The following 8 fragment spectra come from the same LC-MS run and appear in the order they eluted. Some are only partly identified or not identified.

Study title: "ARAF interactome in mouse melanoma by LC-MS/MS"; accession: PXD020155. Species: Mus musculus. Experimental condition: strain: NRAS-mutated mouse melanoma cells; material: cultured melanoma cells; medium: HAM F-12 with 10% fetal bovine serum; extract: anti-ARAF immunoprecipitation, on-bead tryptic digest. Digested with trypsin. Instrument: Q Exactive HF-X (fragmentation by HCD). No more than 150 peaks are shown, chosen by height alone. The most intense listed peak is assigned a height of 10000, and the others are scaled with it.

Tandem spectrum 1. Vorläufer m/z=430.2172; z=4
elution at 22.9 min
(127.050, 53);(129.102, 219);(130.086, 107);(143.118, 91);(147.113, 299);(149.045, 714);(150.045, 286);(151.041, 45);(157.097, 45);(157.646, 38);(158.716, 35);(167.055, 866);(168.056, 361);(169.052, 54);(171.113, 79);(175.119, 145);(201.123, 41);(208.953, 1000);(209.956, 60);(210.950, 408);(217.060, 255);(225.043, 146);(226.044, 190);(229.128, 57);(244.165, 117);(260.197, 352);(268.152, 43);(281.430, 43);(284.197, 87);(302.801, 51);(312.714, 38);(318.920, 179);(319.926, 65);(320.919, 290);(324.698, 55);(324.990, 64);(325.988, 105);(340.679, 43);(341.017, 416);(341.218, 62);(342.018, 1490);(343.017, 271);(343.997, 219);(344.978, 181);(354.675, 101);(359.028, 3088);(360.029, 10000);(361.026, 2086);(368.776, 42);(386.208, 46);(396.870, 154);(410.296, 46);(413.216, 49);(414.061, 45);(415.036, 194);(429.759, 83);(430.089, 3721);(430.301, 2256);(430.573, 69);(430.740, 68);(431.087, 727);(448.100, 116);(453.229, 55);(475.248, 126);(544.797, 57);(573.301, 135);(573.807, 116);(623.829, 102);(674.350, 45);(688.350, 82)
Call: GDAVETGSEVRAAGKDR
Confidence: 0.60
Peak identities: y1 at 175.119, y4-H2O(2+) at 229.128, y10(2+) at 544.797, y11(2+) at 573.301, y11(2+)+i at 573.807, y12(2+) at 623.829, y13(2+) at 688.350

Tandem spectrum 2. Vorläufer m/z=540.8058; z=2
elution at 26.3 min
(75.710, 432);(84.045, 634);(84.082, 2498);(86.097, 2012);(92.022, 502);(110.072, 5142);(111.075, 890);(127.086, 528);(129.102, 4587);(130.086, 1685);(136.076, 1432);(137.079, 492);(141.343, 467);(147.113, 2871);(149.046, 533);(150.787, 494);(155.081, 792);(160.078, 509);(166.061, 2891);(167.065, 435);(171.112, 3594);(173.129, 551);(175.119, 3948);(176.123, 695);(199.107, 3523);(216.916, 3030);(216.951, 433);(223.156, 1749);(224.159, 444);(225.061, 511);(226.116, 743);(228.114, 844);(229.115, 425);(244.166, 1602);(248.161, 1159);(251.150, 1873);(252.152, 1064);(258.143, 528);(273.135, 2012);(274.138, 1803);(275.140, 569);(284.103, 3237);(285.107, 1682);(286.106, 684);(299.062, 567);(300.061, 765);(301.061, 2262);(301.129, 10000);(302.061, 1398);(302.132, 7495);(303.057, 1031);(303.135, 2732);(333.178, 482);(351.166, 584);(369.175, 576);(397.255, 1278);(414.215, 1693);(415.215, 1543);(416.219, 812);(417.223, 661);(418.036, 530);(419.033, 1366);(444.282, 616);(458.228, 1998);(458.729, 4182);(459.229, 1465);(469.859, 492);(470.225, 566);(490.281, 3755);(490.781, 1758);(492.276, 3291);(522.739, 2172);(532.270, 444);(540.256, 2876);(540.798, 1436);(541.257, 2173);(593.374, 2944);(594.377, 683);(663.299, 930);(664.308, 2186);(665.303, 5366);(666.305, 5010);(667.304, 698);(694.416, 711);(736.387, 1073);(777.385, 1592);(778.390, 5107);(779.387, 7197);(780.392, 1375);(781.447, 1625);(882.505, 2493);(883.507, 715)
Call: TPTSTPVHLK
Confidence: 0.99
Peak identities: immonium K-NH3 at 84.082, immonium L/I at 86.097, immonium H at 110.072, immonium H+i at 111.075, y1-H2O at 129.102, y1-NH3 at 130.086, y1 at 147.113, a2 at 171.112, b2 at 199.107, b4-H2O at 369.175, y3 at 397.255, b5-H2O at 470.225, y9(2+) at 490.281, y9(2+)+i at 490.781, y5 at 593.374, y5+i at 594.377, y6 at 694.416, y7 at 781.447, y8 at 882.505, y8+i at 883.507

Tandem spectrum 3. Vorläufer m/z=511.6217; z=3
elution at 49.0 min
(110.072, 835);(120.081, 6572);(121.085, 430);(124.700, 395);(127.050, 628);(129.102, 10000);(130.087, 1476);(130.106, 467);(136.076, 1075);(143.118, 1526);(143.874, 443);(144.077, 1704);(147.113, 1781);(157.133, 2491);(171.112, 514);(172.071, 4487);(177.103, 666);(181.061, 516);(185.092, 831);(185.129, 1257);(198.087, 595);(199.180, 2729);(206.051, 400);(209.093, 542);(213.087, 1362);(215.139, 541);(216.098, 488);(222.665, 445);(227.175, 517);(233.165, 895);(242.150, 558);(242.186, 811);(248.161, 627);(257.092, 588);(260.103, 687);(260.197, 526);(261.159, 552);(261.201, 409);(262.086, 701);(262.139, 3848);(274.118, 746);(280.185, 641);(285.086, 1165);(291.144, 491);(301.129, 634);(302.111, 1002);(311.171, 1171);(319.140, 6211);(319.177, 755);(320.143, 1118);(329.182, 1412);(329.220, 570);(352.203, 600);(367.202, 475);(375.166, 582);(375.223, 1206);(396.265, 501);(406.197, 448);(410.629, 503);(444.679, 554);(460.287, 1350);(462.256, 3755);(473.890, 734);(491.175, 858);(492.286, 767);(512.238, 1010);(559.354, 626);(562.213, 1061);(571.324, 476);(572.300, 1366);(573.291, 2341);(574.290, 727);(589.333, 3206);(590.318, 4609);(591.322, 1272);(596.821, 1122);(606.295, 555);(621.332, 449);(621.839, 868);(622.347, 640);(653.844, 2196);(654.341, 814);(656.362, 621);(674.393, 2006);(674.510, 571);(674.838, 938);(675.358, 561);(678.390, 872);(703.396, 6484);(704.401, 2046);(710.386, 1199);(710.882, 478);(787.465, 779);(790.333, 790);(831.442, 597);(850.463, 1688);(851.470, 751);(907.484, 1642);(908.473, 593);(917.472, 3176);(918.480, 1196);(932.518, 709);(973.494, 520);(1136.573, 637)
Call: ILNM[Oxidation]LTKNPPFTK
Confidence: 0.99
Peak identities: immonium F at 120.081, immonium F+i at 121.085, y1-H2O at 129.102, y1-NH3 at 130.087, y1-H2O+i at 130.106, y1 at 147.113, a2 at 199.180, b2 at 227.175, y2 at 248.161, y4 at 492.286, y5-H2O at 571.324, y5 at 589.333, y10(2+) at 596.821, y11(2+) at 653.844, y11(2+)+i at 654.341, y12-CH4SO(2+) at 678.390, y12(2+) at 710.386, y12(2+)+i at 710.882, y8 at 932.518

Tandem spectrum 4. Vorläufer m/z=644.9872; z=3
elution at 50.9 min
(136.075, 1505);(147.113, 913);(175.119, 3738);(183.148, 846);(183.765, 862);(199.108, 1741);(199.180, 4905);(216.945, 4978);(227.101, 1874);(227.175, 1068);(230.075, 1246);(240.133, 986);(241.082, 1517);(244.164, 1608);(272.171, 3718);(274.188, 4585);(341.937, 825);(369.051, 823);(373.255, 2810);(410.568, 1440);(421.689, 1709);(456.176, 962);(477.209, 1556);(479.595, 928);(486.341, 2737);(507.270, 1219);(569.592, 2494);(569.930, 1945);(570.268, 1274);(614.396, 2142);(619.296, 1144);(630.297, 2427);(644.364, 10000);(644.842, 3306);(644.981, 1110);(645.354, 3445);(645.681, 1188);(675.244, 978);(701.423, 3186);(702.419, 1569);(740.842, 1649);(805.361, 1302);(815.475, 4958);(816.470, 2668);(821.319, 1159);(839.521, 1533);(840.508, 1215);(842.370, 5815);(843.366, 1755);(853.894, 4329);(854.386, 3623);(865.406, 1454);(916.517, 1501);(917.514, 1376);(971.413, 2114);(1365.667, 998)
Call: ILPESFFKEPDSGSHSR
Confidence: 0.90
Peak identities: y1 at 175.119, a2 at 199.180, b2 at 227.175, y8(2+) at 421.689, y9-H2O(2+) at 477.209, y15(3+) at 569.592, y15(3+)+i at 569.930, y15(3+)+2i at 570.268, y6 at 630.297, precursor(3+) at 644.981, y13(2+) at 740.842, y14(2+) at 805.361, y8 at 842.370, y8+i at 843.366, y15(2+) at 853.894, y9 at 971.413

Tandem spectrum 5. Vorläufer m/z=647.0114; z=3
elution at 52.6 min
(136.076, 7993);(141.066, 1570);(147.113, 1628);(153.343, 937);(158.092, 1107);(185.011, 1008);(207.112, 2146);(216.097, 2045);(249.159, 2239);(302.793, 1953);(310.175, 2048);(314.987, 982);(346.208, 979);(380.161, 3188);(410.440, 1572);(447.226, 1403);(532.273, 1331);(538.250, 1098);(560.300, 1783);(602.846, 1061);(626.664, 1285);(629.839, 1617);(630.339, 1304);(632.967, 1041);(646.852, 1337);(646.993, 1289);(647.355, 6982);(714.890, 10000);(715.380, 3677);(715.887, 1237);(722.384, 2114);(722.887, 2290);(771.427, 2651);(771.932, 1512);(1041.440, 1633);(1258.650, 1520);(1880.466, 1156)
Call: FSYIGLSQNNLRVHYK
Confidence: 0.90
Peak identities: immonium Y at 136.076, y1 at 147.113, a2 at 207.112, internal SQ at 216.097, y2 at 310.175, b3-H2O at 380.161, y3 at 447.226, y10(2+) at 629.839, y10(2+)+i at 630.339, y12(2+) at 714.890, y13(2+) at 771.427, y13(2+)+i at 771.932, y10 at 1258.650

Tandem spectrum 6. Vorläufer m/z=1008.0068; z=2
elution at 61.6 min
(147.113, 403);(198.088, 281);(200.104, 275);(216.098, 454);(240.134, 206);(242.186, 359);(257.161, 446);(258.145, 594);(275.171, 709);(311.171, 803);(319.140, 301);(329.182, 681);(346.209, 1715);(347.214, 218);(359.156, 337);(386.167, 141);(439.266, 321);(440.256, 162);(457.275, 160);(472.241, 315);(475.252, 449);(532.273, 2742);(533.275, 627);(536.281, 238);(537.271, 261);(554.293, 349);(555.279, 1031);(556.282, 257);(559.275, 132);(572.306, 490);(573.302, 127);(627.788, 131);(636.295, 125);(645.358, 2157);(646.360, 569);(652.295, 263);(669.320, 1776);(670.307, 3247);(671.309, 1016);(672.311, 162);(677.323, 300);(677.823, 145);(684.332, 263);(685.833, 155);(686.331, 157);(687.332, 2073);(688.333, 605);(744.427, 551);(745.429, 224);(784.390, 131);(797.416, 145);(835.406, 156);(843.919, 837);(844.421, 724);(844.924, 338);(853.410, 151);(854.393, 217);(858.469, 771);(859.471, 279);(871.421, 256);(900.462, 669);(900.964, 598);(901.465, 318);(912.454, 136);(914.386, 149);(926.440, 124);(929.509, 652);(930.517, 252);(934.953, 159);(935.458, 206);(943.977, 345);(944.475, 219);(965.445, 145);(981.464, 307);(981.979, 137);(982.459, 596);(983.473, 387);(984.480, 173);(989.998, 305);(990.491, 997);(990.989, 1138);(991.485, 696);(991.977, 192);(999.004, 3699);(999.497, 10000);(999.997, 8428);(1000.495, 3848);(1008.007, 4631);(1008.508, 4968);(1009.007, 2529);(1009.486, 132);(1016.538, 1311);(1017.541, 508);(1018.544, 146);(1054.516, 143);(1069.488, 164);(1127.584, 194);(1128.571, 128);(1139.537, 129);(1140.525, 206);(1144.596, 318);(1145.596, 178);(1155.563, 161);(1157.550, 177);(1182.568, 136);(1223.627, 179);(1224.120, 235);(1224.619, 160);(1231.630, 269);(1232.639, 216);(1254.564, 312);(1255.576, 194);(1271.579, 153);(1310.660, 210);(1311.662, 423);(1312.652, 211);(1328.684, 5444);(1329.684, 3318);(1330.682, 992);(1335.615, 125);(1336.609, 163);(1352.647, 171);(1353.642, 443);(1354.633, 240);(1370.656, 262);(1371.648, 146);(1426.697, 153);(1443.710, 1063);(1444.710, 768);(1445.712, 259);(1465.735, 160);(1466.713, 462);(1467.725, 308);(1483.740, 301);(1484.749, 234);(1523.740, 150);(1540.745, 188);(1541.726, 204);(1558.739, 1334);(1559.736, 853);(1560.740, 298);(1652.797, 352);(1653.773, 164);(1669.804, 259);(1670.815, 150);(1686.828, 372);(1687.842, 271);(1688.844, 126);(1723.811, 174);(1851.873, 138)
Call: DRACLQNQPNNGLSTKQK
Confidence: 0.90
Peak identities: y1 at 147.113, y2-H2O at 257.161, y2-NH3 at 258.145, y2 at 275.171, b5 at 559.275, b11(2+) at 627.788, b6-H2O at 669.320, b6-NH3 at 670.307, b6-NH3+i at 671.309, b6-NH3+2i at 672.311, b6 at 687.332, b6+i at 688.333, y7-NH3 at 744.427, y7-NH3+i at 745.429, y8-NH3 at 858.469, y8-NH3+i at 859.471, b17(2+) at 934.953, b17(2+)+i at 935.458, precursor-H2O(2+) at 999.004, precursor-NH3(2+) at 999.497, precursor-NH3(2+)+i at 999.997, precursor-NH3(2+)+2i at 1000.495, precursor(2+) at 1008.007, precursor(2+)+i at 1008.508, precursor(2+)+2i at 1009.007, b10 at 1140.525, b11 at 1254.564, b11+i at 1255.576, y12-H2O at 1310.660, y12-NH3 at 1311.662, y12 at 1328.684, y12+i at 1329.684, y12+2i at 1330.682, b16-NH3 at 1723.811, b17-NH3 at 1851.873

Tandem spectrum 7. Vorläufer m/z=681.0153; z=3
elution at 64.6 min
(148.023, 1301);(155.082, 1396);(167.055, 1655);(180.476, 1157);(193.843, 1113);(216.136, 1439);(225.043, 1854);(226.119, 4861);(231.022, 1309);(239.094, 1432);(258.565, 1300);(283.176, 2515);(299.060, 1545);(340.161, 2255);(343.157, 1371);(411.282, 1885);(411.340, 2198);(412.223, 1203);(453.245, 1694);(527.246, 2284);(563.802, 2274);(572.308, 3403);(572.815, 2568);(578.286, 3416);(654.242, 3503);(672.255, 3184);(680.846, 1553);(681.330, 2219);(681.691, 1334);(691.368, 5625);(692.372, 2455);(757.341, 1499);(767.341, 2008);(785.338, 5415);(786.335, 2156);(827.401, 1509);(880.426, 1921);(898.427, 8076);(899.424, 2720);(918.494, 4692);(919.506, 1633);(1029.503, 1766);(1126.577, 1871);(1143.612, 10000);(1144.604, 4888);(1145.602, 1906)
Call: HSSDASSLLPQNILSQTSR
Confidence: 0.90
Peak identities: internal PQ at 226.119, internal PQN at 340.161, internal LPQN at 453.245, y10(2+) at 572.308, y10(2+)+i at 572.815, y5 at 578.286, b7-H2O at 654.242, b7 at 672.255, y6 at 691.368, y6+i at 692.372, a8 at 757.341, b8 at 785.338, b8+i at 786.335, b9 at 898.427, b9+i at 899.424, y8 at 918.494, y10-NH3 at 1126.577, y10 at 1143.612

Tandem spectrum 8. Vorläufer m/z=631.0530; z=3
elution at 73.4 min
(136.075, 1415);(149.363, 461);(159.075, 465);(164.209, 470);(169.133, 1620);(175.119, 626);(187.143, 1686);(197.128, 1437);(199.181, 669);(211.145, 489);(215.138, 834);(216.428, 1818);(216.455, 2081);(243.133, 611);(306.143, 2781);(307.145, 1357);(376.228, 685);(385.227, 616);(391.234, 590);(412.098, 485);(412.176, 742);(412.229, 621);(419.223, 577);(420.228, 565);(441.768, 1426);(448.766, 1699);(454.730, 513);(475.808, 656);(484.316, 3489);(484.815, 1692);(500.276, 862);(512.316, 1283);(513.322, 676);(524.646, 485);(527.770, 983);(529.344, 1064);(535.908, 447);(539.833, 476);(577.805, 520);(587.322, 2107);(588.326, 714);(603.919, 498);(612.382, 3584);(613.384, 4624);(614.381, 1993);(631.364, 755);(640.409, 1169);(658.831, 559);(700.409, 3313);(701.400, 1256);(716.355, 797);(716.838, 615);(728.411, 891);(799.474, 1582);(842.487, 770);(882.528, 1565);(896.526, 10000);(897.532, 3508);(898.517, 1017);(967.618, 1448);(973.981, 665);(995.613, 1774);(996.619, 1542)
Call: RELLKELLPVIGQNLR
Confidence: 0.99
Peak identities: y1 at 175.119, b6-H2O(2+) at 376.228, b6(2+) at 385.227, b7(2+) at 441.768, y8(2+) at 448.766, b4 at 512.316, b4+i at 513.322, y5 at 587.322, y5+i at 588.326, b5 at 640.409, y6 at 700.409, y7 at 799.474, b7 at 882.528, y8 at 896.526, y8+i at 897.532, a8 at 967.618, b8 at 995.613, b8+i at 996.619